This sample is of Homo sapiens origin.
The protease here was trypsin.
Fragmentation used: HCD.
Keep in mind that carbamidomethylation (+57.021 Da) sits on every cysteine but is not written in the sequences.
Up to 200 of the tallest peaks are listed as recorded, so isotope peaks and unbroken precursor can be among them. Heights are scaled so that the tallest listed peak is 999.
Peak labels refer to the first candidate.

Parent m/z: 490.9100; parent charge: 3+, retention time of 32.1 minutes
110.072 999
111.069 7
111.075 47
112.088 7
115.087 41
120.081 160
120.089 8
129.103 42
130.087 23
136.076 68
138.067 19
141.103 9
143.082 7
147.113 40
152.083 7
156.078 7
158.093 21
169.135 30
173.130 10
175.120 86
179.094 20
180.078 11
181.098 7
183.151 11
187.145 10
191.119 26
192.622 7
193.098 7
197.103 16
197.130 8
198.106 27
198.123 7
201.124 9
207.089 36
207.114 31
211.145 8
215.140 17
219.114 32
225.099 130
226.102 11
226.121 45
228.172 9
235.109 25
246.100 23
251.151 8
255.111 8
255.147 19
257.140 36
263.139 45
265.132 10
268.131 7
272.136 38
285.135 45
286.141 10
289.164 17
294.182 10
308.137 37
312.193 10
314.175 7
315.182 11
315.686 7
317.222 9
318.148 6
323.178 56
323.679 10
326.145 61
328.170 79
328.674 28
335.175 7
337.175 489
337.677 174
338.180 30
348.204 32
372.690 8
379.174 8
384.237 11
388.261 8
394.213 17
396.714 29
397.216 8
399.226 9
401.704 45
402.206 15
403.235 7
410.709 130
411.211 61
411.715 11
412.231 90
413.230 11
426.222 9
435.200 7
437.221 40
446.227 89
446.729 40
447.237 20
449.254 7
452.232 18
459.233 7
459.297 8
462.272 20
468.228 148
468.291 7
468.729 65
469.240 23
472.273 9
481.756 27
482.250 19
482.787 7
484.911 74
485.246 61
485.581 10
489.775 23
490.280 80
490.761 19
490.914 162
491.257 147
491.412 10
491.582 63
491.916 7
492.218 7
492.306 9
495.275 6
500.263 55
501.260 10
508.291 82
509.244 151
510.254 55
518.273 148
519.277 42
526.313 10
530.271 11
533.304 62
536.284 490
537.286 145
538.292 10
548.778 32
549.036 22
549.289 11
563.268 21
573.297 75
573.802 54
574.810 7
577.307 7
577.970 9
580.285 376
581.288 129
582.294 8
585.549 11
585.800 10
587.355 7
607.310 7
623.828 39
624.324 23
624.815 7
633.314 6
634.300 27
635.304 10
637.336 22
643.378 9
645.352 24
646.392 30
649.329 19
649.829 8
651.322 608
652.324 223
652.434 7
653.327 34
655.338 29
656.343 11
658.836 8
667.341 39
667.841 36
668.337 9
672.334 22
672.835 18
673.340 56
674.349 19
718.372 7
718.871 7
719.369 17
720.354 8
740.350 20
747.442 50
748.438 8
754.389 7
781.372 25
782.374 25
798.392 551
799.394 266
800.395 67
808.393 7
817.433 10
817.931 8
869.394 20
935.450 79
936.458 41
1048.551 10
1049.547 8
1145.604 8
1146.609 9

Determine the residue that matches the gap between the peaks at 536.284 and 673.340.
Difference 137.056, in line with histidine (H) (residue mass 137.059).

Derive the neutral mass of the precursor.
With 1.00728 as the proton mass, (m/z − 1.00728) × 3 = 1469.708 Da.

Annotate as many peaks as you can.
175.120 y1, 289.164 y2, 509.244 y4, 580.285 y5, 651.322 y6, 798.392 y7, 935.450 y8, 468.228 y8 2+, 573.297 y10 2+, 623.828 y11 2+, 667.341 y12 2+, 225.099 b2, 326.145 b3, 536.284 b5, 673.340 b6, 337.175 b6 2+, 410.709 b7 2+, 446.227 b8 2+, 510.254 b10 2+, 158.093 y1-NH3, 272.136 y2-NH3, 435.200 y3-NH3, 634.300 y6-NH3, 781.372 y7-NH3, 207.089 b2-H2O, 308.137 b3-H2O, 518.273 b5-H2O, 655.338 b6-H2O, 328.170 b6-H2O 2+, 401.704 b7-H2O 2+, 437.221 b8-H2O 2+, 197.103 a2, 508.291 a5, 645.352 a6, 484.911 p-H2O 3+, 490.914 p 3+, 115.087 internal-AA-CO, 143.082 internal-AA, 183.151 internal-PL-CO, 191.119 internal-FA-CO, 211.145 internal-PL, 219.114 internal-FA, 251.151 internal-LH, 257.140 internal-HF-CO, 268.131 internal-STP-H2O, 285.135 internal-HF, 286.141 internal-STP, 294.182 internal-TPL-H2O, 312.193 internal-TPL, 348.204 internal-PLH, 399.226 internal-STPL, 449.254 internal-TPLH, 495.275 internal-PLHF, 110.072 imm H, 112.088 imm R-NH3, 120.081 imm F, 136.076 imm Y, 111.075 imm H iso1, 226.102 b2 iso1, 328.674 b6-H2O 2+ iso1, 337.677 b6 2+ iso1, 338.180 b6 2+ iso2, 402.206 b7-H2O 2+ iso1, 411.211 b7 2+ iso1, 411.715 b7 2+ iso2, 446.729 b8 2+ iso1, 468.729 y8 2+ iso1, 485.246 p-H2O 3+ iso1, 485.581 p-H2O 3+ iso2, 519.277 b5-H2O iso1, 537.286 b5 iso1, 538.292 b5 iso2, 573.802 y10 2+ iso1, 581.288 y5 iso1, 582.294 y5 iso2, 624.324 y11 2+ iso1, 635.304 y6-NH3 iso1, 652.324 y6 iso1, 653.327 y6 iso2, 656.343 b6-H2O iso1, 667.841 y12 2+ iso1, 668.337 y12 2+ iso2, 674.349 b6 iso1, 782.374 y7-NH3 iso1, 799.394 y7 iso1, 800.395 y7 iso2, 936.458 y8 iso1

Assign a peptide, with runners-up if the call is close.
HSTPLHFAAGYNR
P(correct): 99%
Other possibilities: nothing close

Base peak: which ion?
m/z 110.072 is due to imm H, that is, the immonium ion of histidine.

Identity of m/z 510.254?
m/z 510.254 = b10 2+; the first 10 residues (HSTPLHFAAG), charge 2+.

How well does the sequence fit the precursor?
Computed m/z 490.9127, giving -5.6 ppm error.